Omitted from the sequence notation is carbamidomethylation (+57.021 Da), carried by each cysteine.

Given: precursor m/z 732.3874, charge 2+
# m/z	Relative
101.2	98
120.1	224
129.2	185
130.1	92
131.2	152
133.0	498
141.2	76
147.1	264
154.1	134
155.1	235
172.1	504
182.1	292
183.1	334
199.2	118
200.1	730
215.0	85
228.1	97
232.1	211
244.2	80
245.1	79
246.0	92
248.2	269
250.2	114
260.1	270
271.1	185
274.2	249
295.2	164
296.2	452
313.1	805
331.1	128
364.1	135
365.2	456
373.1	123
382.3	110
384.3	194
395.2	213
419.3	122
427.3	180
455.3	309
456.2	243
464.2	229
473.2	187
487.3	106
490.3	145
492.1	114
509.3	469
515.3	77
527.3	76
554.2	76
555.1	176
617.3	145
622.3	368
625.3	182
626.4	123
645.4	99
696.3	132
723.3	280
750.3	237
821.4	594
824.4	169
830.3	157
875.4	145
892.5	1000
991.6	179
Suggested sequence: QALCVAAQLNFTK (prob. 0.99)
Modifications: only the fixed ones
Elemental formula: C64H106N18O19S
Calculated monoisotopic mass: 1462.7602 Da
Precursor error: +0.0 ppm
Backbone bonds with an ion: 11 of 12
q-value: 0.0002
Neutral mass: 1462.760 Da
Residues whose order the peaks leave open: Q1-A2
What each peak is: immonium F = 120.1; y1-H2O+ = 129.2; y1+ = 147.1; a2+ = 172.1; b2-H2O+ = 182.1; b2-NH3+ = 183.1; b2+ = 200.1; y2+ = 248.2; b3-H2O+ = 295.2; b3-NH3+ = 296.2; b3+ = 313.1; y3+ = 395.2; b4+ = 473.2; y4+ = 509.3; b5-H2O+ = 554.2; y5+ = 622.3; b6-H2O+ = 625.3; b7-H2O+ = 696.3; prec-H2O++ = 723.3; y6+ = 750.3; y7+ = 821.4; b8-H2O+ = 824.4; y8+ = 892.5; y9+ = 991.6

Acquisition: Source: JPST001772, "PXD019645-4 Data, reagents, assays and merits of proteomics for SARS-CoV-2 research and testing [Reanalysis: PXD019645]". Digested with trypsin. The spectra were recorded on Orbitrap Fusion Lumos. The fragment scans are low resolution (about ±0.5 m/z).